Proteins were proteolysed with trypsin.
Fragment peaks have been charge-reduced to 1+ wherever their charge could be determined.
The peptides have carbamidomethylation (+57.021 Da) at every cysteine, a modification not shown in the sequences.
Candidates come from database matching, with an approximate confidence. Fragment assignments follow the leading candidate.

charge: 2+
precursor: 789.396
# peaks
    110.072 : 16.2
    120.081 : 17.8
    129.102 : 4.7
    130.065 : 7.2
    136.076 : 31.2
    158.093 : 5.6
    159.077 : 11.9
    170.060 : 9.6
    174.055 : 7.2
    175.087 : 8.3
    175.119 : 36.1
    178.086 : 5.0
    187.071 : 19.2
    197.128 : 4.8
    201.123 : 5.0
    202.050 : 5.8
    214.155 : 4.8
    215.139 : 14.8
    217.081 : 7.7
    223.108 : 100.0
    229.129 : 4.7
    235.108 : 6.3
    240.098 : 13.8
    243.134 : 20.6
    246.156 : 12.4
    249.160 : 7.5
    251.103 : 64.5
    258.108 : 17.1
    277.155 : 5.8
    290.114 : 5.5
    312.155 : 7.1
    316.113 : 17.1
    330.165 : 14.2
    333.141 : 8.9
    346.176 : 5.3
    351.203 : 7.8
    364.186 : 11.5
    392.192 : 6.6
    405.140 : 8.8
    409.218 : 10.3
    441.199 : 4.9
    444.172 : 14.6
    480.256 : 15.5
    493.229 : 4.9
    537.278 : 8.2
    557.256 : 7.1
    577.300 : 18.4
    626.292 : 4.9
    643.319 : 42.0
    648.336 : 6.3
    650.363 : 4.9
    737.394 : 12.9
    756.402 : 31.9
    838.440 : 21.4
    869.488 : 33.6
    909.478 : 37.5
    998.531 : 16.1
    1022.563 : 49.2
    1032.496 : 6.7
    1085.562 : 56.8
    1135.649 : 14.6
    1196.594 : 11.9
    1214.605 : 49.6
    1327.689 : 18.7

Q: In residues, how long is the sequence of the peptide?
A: Residues: 13.

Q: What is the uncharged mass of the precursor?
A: 1576.777 Da = 2 × (m/z − 1.00728).

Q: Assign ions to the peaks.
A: y1 175.119 | y2 246.156 | y3 409.218 | y4 480.256 | y5 643.319 | y6 756.402 | y7 869.488 | y8 998.531 | y9 1085.562 | y10 1214.605 | y11 1327.689 | b2 251.103 | b3 364.186 | b4 493.229 | y1-17 158.093 | y2-17 229.129 | y3-17 392.192 | y5-17 626.292 | y10-18 1196.594 | b3-18 346.176 | a2 223.108 | int(IE-28) 215.139 | int(ES) 217.081 | int(YA) 235.108 | int(IE) 243.134 | int(YI-28) 249.160 | int(YI) 277.155 | int(IES-18) 312.155 | int(IES) 330.165 | Imm-Y 136.076

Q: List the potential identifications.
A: SYIESELIYAYAR (prob. 99%)

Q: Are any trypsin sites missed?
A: None were missed.